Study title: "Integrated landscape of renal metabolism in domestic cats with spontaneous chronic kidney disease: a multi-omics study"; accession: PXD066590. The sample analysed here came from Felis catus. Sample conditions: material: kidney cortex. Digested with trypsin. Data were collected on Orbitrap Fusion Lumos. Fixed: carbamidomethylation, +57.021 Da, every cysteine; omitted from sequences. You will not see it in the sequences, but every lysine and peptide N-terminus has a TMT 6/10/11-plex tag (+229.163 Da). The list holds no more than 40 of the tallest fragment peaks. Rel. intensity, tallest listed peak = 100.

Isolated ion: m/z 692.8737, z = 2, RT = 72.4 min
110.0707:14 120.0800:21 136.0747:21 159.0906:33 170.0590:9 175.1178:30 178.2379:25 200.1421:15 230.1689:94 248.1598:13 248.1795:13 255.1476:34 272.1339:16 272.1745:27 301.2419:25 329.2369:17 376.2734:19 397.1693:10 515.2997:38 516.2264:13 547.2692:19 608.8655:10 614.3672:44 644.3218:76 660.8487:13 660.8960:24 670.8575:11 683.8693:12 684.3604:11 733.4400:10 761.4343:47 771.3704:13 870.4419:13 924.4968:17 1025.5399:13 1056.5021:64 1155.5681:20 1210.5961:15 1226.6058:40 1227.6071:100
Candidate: VGEVFYTANR
How sure: 99%
Monoisotopic mass: 1383.7350 Da; Share of listed intensity explained: 48%; From protein: Choline transporter-like protein (SLC44A4, A0ABI7YI04); Location: 134-143; Order not fixed by the main ion series: G2-E3, A8-N9
Peak assignments:
110.0707 14 n/a
120.0800 21 F immonium
136.0747 21 Y immonium
159.0906 33 n/a
170.0590 9 n/a
175.1178 30 y1
178.2379 25 n/a
200.1421 15 n/a
230.1689 94 tag ion
248.1598 13 n/a
248.1795 13 n/a
255.1476 34 n/a
272.1339 16 y2-NH3
272.1745 27 n/a
301.2419 25 a1
329.2369 17 b1
376.2734 19 n/a
397.1693 10 n/a
515.2997 38 b3
516.2264 13 n/a
547.2692 19 n/a
608.8655 10 n/a
614.3672 44 b4
644.3218 76 n/a
660.8487 13 n/a
660.8960 24 n/a
670.8575 11 n/a
683.8693 12 precursor-H2O++
684.3604 11 precursor-NH3++
733.4400 10 a5
761.4343 47 b5
771.3704 13 y6
870.4419 13 y7
924.4968 17 b6
1025.5399 13 b7
1056.5021 64 y9
1155.5681 20 n/a
1210.5961 15 n/a
1226.6058 40 n/a
1227.6071 100 n/a